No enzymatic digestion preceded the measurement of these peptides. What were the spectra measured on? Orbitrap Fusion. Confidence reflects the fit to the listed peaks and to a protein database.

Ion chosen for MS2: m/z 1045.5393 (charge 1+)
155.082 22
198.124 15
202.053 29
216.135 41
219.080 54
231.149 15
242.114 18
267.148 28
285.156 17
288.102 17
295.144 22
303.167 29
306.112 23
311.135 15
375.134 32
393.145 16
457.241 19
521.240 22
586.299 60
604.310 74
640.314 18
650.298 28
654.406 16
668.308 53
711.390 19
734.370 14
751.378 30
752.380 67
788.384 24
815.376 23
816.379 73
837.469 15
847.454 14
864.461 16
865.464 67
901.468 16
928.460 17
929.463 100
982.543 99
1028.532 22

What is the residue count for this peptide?
9 amino acid residues.

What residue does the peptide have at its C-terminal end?
V (valine).

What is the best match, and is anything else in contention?
AM(+15.99)SSKFFLV, 99%

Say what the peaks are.
219.080 b2
306.112 b3
393.145 b4
521.240 b5
668.308 b6
815.376 b7
928.460 b8
155.082 b2-CH4SO
242.114 b3-CH4SO
375.134 b4-H2O
457.241 b5-CH4SO
604.310 b6-CH4SO
650.298 b6-H2O
751.378 b7-CH4SO
864.461 b8-CH4SO
640.314 a6
285.156 int(SSK-H2O)
303.167 int(SSK)

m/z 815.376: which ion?
The ion b7 gives the peak at m/z 815.376; it corresponds to the first 7 residues (AMSSKFF), charge 1+.